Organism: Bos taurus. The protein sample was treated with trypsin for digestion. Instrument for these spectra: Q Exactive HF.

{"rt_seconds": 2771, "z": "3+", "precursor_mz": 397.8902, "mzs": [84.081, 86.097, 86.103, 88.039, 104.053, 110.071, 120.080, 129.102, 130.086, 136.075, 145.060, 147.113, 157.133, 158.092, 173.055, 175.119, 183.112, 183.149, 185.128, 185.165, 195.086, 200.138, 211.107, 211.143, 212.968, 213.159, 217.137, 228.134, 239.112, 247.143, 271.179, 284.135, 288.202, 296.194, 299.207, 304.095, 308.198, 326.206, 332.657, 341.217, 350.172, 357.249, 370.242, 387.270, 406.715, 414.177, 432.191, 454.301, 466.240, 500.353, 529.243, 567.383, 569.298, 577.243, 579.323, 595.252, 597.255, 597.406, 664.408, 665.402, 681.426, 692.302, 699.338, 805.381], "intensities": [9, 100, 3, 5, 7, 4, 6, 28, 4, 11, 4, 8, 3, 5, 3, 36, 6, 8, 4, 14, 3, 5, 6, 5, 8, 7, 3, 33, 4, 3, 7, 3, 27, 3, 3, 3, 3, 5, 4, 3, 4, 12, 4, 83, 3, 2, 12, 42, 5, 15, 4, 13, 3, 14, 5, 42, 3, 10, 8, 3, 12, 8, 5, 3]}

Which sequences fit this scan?
DGMKYPIVIR, high

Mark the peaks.
86.097	L/I immonium
387.270	y(3)+
595.252	b(5)+
175.119	y(1)+
288.202	y(2)+
500.353	y(4)+
185.165	int. IV-CO
577.243	b(5)-H2O+
432.191	b(4)+
136.075	Y immonium
597.406	y(5)+
84.081	K-NH3 immonium
183.149	int. PI-CO
692.302	b(6)+
104.053	M immonium
213.159	int. IV
271.179	y(2)-NH3+
211.143	int. PI
88.039	a(1)+
158.092	y(1)-NH3+
145.060	a(2)+
370.242	y(3)-NH3+
304.095	b(3)+
805.381	b(7)+
173.055	b(2)+
299.207	y(5)++
414.177	b(4)-H2O+